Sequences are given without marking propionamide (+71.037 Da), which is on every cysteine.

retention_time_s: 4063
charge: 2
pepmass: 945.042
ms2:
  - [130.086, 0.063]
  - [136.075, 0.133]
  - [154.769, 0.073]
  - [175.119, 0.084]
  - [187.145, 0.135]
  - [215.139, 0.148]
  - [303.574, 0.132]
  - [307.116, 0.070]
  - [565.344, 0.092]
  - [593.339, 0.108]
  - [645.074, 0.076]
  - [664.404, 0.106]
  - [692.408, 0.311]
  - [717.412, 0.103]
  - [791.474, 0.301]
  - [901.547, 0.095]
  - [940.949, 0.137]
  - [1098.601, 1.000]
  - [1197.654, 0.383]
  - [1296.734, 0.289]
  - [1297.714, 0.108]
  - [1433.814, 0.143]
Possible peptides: {"TLLQHVVPQSLLAWQR": "90%"}
PTMs: none; Formula: C87H141N25O22; Intensity explained: 76%; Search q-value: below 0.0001; Source protein: Phospholipase B-like 1 (PLBD1, Q9GL30); Residues: 307-322; Measured neutral mass: 1888.069 Da
Fragment assignments: 175.119 -> y1, 1098.601 -> y9, 1197.654 -> y10, 1296.734 -> y11, 1433.814 -> y12, 717.412 -> y12++, 215.139 -> b2, 593.339 -> b5, 692.408 -> b6, 791.474 -> b7, 187.145 -> a2, 565.344 -> a5

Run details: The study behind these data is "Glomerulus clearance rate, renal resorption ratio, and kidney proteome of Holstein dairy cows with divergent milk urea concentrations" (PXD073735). The biological source of the sample is Bos taurus. Sample conditions: strain: German Holstein; material: kidney cortex and medulla; medium: total mixed ration, 15% crude protein. Peptides were produced with trypsin as the protease. Recorded on Q Exactive HF.